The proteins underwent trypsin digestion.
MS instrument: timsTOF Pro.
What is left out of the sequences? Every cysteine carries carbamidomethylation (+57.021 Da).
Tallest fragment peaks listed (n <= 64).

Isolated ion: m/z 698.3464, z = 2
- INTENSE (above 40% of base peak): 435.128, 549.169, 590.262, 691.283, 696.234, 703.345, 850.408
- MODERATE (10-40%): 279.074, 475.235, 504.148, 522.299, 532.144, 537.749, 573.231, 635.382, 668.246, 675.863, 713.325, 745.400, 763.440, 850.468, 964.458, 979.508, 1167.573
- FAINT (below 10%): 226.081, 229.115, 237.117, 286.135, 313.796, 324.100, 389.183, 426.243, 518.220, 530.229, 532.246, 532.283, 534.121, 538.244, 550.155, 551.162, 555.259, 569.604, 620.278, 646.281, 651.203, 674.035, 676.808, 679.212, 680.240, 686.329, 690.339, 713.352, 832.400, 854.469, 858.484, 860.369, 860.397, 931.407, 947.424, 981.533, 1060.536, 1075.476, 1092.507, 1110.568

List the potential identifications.
DLGMESQIFISR
ID confidence: high

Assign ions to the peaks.
229.115,b2
286.135,b3
522.299,y4
635.382,y5
763.440,y6
850.468,y7
979.508,y8
1110.568,y9
1167.573,y10

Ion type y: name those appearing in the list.
y4, y5, y6, y7, y8, y9 and y10.